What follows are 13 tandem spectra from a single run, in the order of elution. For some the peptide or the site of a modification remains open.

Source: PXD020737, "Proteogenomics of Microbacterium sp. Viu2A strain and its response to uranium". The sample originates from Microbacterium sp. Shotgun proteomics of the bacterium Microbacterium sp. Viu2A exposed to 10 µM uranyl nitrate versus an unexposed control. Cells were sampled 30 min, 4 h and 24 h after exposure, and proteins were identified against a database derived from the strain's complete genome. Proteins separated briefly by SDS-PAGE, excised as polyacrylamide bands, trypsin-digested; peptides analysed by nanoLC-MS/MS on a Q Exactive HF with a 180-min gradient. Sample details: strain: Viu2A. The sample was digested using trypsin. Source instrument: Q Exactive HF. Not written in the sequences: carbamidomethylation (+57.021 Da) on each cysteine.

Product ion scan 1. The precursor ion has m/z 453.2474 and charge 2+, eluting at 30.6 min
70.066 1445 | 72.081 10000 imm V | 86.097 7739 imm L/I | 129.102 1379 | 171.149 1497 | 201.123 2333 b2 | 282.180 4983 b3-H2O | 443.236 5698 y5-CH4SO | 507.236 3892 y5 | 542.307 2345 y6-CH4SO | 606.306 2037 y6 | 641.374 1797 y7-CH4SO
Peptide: LSVVGAGM[Oxidation]R, probability 90%
Modified residues: oxidation on M8
Calculated monoisotopic mass: 904.4800 Da
Precursor mass error: +0.2 ppm

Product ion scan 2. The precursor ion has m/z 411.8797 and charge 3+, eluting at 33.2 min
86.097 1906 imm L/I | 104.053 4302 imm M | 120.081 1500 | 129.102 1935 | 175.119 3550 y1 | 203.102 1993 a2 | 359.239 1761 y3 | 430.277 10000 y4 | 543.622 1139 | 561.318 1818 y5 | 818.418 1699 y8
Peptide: TEGKDAAMAALR, probability 90%
Modified residues: none
Calculated monoisotopic mass: 1232.6183 Da
Precursor mass error: -0.9 ppm

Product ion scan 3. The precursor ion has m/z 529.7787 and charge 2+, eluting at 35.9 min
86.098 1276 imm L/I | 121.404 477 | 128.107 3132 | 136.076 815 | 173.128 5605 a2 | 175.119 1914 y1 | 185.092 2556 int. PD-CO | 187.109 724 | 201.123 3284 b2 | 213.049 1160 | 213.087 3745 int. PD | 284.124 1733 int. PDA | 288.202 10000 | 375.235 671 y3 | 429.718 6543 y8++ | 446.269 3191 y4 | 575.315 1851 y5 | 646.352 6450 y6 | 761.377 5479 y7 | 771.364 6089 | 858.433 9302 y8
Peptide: VTPDAEALSR, probability 99%
Modified residues: none
Calculated monoisotopic mass: 1057.5404 Da
Precursor mass error: +2.3 ppm

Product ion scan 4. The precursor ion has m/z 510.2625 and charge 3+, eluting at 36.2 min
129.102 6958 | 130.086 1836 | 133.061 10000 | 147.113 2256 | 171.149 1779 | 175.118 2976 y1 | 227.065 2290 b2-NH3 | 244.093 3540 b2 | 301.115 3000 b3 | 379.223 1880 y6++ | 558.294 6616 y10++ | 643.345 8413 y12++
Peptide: DQGIATADSERPLR, probability 90%
Modified residues: none
Calculated monoisotopic mass: 1527.7641 Da
Precursor mass error: +1.0 ppm

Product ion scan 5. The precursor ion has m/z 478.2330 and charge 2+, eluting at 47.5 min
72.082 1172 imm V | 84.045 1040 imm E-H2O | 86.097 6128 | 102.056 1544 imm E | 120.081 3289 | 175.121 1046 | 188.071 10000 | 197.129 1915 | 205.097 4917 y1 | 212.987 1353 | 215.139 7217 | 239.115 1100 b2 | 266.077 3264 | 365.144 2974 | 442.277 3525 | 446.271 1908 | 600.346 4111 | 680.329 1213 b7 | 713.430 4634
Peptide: THAEVAAAW, probability 90%
Modified residues: none
Calculated monoisotopic mass: 954.4559 Da
Precursor mass error: -4.7 ppm

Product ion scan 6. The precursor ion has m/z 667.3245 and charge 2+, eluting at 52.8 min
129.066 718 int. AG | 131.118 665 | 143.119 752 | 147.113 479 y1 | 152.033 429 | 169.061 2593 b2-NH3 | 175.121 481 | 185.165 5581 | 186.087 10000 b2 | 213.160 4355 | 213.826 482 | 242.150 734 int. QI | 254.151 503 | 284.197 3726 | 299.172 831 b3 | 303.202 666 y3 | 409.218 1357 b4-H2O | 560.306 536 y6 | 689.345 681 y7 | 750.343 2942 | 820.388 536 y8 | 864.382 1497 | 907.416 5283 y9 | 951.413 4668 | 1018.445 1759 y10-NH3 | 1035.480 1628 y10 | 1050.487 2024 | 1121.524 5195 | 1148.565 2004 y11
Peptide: GQIQSMEDAAGVK, probability 99%
Modified residues: none
Calculated monoisotopic mass: 1332.6344 Da
Precursor mass error: +0.1 ppm
Another precursor seems to contribute: VIAVSNPEDAYR, charge 2, m/z 667.34; its peaks: y1 175.121, b2 213.160, b3 284.197, y6 750.343, y7 864.382, y8 951.413, y9 1050.487, y10 1121.524

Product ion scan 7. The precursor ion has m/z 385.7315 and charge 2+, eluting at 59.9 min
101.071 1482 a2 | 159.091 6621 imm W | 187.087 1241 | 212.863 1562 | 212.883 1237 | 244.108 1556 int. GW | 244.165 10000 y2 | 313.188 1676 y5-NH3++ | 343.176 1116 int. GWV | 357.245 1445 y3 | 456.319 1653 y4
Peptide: AGWVLPK, probability 99%
Modified residues: none
Calculated monoisotopic mass: 769.4487 Da
Precursor mass error: -0.3 ppm

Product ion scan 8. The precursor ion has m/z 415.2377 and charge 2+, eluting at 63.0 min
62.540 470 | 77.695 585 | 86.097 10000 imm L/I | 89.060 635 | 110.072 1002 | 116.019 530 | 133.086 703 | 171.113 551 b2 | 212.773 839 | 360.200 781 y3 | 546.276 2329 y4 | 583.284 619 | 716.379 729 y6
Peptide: LGLWNAR, probability 99%
Modified residues: none
Calculated monoisotopic mass: 828.4606 Da
Precursor mass error: +0.3 ppm

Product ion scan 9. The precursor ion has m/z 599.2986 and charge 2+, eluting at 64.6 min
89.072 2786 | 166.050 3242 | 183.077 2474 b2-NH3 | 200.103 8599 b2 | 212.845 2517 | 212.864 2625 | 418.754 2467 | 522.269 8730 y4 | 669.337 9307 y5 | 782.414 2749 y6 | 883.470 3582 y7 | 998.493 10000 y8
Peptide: AQDTIFPSYR, probability 99%
Modified residues: none
Calculated monoisotopic mass: 1196.5826 Da
Precursor mass error: +0.0 ppm

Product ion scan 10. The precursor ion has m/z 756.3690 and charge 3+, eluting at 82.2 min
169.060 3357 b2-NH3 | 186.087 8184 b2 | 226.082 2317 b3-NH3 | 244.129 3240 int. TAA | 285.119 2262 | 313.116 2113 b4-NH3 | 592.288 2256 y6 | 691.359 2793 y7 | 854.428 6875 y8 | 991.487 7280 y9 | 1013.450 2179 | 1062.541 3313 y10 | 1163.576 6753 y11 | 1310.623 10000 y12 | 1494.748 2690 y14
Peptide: ANGSGDVTAALFTAHYVETGSAK, probability 90%
Modified residues: none
Calculated monoisotopic mass: 2266.0866 Da
Precursor mass error: -0.6 ppm

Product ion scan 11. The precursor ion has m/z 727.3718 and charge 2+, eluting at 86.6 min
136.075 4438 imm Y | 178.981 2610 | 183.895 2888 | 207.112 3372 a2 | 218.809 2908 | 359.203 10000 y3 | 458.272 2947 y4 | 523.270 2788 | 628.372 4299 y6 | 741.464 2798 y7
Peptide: AYTFDDIAVVPSR, probability 90%
Modified residues: none
Calculated monoisotopic mass: 1452.7249 Da
Precursor mass error: +2.9 ppm

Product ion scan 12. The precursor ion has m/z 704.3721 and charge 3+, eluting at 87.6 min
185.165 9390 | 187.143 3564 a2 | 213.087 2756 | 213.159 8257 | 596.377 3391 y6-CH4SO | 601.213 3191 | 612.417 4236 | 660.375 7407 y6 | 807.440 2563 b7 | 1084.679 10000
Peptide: TLEHLNVSLETVDPIM[Oxidation]GVK, probability 60%

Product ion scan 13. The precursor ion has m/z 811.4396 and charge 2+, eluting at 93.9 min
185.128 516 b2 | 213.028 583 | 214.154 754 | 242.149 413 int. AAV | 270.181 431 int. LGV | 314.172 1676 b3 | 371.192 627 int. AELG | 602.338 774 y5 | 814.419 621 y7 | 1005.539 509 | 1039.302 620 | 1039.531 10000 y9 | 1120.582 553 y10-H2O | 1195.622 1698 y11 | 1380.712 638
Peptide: LAELGVPQPDWAAVR, probability 90%
Modified residues: none
Calculated monoisotopic mass: 1620.8624 Da
Precursor mass error: +1.4 ppm